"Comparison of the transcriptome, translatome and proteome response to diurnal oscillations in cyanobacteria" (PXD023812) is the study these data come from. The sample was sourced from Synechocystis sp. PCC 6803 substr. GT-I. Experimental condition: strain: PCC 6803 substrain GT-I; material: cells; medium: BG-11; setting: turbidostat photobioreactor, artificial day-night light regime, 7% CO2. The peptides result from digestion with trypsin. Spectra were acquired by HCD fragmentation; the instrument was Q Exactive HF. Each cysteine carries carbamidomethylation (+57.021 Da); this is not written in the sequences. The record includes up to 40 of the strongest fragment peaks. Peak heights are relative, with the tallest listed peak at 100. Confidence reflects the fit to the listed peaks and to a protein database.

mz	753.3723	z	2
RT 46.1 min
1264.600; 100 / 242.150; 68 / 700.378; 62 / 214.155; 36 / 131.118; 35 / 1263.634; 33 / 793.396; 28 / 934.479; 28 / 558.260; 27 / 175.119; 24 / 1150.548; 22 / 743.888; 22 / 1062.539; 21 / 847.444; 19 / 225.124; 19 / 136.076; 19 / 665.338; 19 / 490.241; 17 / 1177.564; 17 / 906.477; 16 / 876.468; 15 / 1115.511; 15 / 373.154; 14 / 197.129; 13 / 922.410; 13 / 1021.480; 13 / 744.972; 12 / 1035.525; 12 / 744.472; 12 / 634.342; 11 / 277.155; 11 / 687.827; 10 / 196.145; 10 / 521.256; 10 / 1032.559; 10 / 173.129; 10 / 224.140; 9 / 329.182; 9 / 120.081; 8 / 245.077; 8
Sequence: LQSDQSFPIWER 0.99
Theoretical neutral mass: 1504.7310 Da
Matched intensity: 52%
Cleavages seen: 8 of 11
Residues the ladder does not order: L1-Q2, P8-I9, W10-E11
Interpreted peaks: 175.119 -> y1; 490.241 -> y3; 700.378 -> y5; 847.444 -> y6; 934.479 -> y7; 1062.539 -> y8; 1177.564 -> y9; 1264.600 -> y10; 242.150 -> b2; 329.182 -> b3; 687.827 -> y11-H2O(2+); 224.140 -> b2-H2O; 225.124 -> b2-NH3; 214.155 -> a2; 120.081 -> imm(F)